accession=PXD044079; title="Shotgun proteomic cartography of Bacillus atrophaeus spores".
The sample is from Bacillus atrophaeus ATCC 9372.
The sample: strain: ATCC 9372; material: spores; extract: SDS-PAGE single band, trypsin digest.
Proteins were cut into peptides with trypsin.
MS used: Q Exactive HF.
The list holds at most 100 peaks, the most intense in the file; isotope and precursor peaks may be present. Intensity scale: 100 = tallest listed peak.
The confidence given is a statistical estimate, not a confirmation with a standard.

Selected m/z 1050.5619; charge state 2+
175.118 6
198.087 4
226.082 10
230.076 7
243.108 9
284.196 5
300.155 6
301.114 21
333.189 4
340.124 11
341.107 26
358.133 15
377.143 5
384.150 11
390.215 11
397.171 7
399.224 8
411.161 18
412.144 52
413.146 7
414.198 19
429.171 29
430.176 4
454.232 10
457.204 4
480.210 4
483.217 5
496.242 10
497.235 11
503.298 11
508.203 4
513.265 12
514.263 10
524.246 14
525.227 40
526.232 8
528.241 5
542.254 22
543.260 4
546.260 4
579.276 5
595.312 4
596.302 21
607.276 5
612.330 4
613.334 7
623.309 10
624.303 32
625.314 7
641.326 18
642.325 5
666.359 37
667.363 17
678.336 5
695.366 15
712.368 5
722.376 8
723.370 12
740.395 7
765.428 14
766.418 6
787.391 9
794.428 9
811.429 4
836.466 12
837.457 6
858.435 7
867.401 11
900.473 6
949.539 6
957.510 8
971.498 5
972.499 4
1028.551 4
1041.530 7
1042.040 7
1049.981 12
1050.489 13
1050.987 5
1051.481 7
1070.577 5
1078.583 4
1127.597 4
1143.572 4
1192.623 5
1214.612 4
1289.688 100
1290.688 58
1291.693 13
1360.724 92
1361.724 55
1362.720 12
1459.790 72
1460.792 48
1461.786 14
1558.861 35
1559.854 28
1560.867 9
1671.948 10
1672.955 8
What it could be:
- QNDALVVAPNELAVYLGWK 0.99
PTMs: none; Formula: C97H150N24O28; Monoisotopic mass: 2099.1051 Da; Error: +2.0 ppm; Matched intensity: 78%; Backbone bonds with an ion: 16 of 18; Source protein: UPF0173 metal-dependent hydrolase BATR1942_12435 (BATR1942_12435, A0ABM5LZS8); Protein positions: 63-81
Peak annotations: y2 (333.19) | y3 (390.22) | y4 (503.30) | y5 (666.36) | y6 (765.43) | y7 (836.47) | y8 (949.54) | y9 (1078.58) | y10 (1192.62) | y11 (1289.69) | y12 (1360.72) | y13 (1459.79) | y14 (1558.86) | y15 (1671.95) | b2 (243.11) | b3 (358.13) | b4 (429.17) | b5 (542.25) | b6 (641.33) | b7 (740.40) | b8 (811.43) | b2-NH3 (226.08) | b3-H2O (340.12) | b3-NH3 (341.11) | b4-H2O (411.16) | b4-NH3 (412.14) | b5-H2O (524.25) | b5-NH3 (525.23) | b6-H2O (623.31) | b6-NH3 (624.30) | b7-H2O (722.38) | b7-NH3 (723.37) | a5 (514.26) | internal ND (230.08) | internal ALV (284.20) | internal DAL (300.16) | internal NDA (301.11) | internal DALV (399.22) | internal NDAL (414.20) | internal PNEL (454.23) | b4-NH3 isotope (413.15) | b4 isotope (430.18) | b5-NH3 isotope (526.23) | b5 isotope (543.26) | b6 isotope (642.33) | y5 isotope (667.36) | y11 isotope (1290.69) | y11 2nd isotope (1291.69) | y12 isotope (1361.72) | y12 2nd isotope (1362.72) | y13 isotope (1460.79) | y13 2nd isotope (1461.79) | y14 isotope (1559.85) | y14 2nd isotope (1560.87) | y15 isotope (1672.96)